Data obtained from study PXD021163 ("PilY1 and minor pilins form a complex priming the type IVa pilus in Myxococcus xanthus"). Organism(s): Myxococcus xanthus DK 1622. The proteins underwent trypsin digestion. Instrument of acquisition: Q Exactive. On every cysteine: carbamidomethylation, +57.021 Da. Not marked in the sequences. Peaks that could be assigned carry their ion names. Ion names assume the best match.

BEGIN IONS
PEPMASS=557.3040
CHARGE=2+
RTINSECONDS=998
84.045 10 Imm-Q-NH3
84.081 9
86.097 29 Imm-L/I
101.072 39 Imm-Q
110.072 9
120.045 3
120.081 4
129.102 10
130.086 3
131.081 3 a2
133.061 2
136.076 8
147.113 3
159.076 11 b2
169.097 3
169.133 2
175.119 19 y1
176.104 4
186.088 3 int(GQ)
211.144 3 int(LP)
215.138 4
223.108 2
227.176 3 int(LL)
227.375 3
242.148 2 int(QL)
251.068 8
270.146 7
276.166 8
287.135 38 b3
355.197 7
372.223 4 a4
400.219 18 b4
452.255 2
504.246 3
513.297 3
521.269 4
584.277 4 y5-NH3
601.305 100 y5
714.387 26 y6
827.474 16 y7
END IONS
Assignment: TGQLLPSNQR [99%]
PTMs: none
Formula: C46H80N16O16
Theoretical neutral mass: 1112.5938 Da
Precursor mass error: -0.3 ppm
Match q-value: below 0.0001
Protein match: Glutathione S-transferase domain protein (MXAN_0864, Q1DDZ8)
Residues: 82-91
Observed mass: 1112.593 Da
Stretches of unproven order: T1-G2, P6-Q9